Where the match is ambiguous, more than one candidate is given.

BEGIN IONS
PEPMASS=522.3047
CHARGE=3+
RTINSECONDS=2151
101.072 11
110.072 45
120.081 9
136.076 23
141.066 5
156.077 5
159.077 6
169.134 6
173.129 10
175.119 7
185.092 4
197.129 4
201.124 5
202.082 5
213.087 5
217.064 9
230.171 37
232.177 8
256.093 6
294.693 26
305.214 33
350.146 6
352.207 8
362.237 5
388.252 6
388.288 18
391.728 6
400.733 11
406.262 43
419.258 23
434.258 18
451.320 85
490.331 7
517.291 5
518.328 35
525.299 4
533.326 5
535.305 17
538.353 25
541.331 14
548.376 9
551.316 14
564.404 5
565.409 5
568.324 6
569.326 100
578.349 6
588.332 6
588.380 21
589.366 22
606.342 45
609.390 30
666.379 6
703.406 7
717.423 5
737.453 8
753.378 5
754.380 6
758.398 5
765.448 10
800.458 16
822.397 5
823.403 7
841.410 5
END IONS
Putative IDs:
#1 (tmtpro)-TYPVPDHK(tmtpro) 0.99
Elemental formula: C60[13C]14H115N13[15N]4O19; Theoretical neutral mass: 1563.8906 Da; Precursor mass error: +1.1 ppm; Explained intensity: 52%; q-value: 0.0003; Order taken from the database: none
Assignments: 110.072 = H immonium; 136.076 = Y immonium; 169.134 = int. PV-CO; 185.092 = int. PD-CO; 197.129 = int. PV; 213.087 = int. PD; 294.693 = y2^2; 305.214 = cleaved tag; 350.146 = int. PDH; 352.207 = y3^2; 391.728 = y4-H2O^2; 400.733 = y4^2; 406.262 = b1; 451.320 = y1; 541.331 = a2; 551.316 = b2-H2O; 569.326 = b2; 588.380 = y2; 666.379 = b3; 703.406 = y3; 737.453 = a4; 765.448 = b4; 800.458 = y4

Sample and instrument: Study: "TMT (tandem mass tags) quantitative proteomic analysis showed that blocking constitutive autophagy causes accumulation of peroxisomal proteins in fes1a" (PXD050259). Source organism: Arabidopsis thaliana. Experimental condition: material: seedlings; medium: MS solid medium. The proteins were cleaved with trypsin. Measured on Q Exactive HF (HCD).